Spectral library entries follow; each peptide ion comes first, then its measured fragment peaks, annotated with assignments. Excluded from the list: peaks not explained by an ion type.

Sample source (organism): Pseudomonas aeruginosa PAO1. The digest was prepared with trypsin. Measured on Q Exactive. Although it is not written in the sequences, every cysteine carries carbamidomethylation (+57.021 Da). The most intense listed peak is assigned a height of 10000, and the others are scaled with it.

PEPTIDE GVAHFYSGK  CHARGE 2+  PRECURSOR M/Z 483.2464
72.081 , 3028 <imm. V>
84.081 , 3018 <imm. K-NH3>
110.072 , 2171 <imm. H>
120.082 , 433 <imm. F>
129.102 , 10000 <a2>
130.086 , 1519 <y1-NH3>
136.076 , 2027 <imm. Y>
147.113 , 2230 <y1>
157.098 , 3409 <b2>
186.124 , 474 <y2-H2O>
204.135 , 977 <y2>
291.167 , 1439 <y3>
337.198 , 936 <a4>
356.173 , 537 <int. AHF>
365.195 , 533 <b4>
369.682 , 4162 <y6++>
405.200 , 2928 <y7++>
454.233 , 1214 <y4>
601.300 , 2314 <y5>
738.369 , 1211 <y6>
809.400 , 1015 <y7>
Posterior probability: 99%

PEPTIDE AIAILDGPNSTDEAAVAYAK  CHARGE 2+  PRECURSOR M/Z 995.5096
147.113 , 654 <y1>
157.133 , 2818 <a2>
185.128 , 4474 <b2>
218.150 , 536 <y2>
256.165 , 10000 <b3>
298.212 , 1830 <int. IAI>
341.254 , 3267 <a4>
342.201 , 608 <int. ILD>
369.250 , 4798 <b4>
381.212 , 1387 <y3>
405.213 , 771 <int. AVAY>
413.241 , 1228 <int. AILD>
452.252 , 3129 <y4>
482.337 , 617 <b5>
551.316 , 440 <y5>
597.360 , 465 <b6>
622.354 , 1435 <y6>
668.817 , 604 <y13++>
693.397 , 504 <y7>
822.438 , 804 <y8>
937.465 , 517 <y9>
1038.507 , 582 <y10>
1125.547 , 760 <y11>
1336.635 , 3178 <y13>
1393.669 , 4577 <y14>
1508.673 , 3451 <y15>
1621.760 , 2682 <y16>
Posterior probability: 99%

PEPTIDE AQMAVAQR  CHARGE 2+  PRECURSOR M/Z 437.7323
72.081 , 2189 <imm. V>
84.045 , 1235 <imm. Q-NH3>
101.071 , 432 <imm. Q>
104.053 , 397 <imm. M>
172.107 , 371 <a2>
175.119 , 2964 <y1>
183.077 , 4251 <b2-NH3>
200.103 , 10000 <b2>
286.151 , 506 <y2-NH3>
331.143 , 477 <b3>
357.186 , 417 <y3-NH3>
374.215 , 2298 <y3>
473.284 , 2746 <y4>
544.321 , 4723 <y5>
675.361 , 6466 <y6>
Posterior probability: 99%

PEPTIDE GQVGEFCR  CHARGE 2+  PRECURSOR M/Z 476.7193
72.081 , 1469 <imm. V>
84.045 , 464 <imm. E-H2O>
120.081 , 132 <imm. F>
129.102 , 226 <int. VG-CO>
157.097 , 141 <int. VG>
158.092 , 593 <a2>
169.061 , 4307 <b2-NH3>
175.119 , 1054 <y1>
186.087 , 10000 <b2>
187.071 , 418 <int. GE>
268.129 , 255 <b3-NH3>
285.157 , 450 <b3>
318.123 , 525 <y2-NH3>
335.150 , 396 <y2>
439.201 , 466 <y7-H2O++>
465.192 , 274 <y3-NH3>
482.219 , 2057 <y3>
611.261 , 682 <y4>
651.257 , 230 <y5-NH3>
668.283 , 5728 <y5>
767.351 , 3376 <y6>
Posterior probability: 99%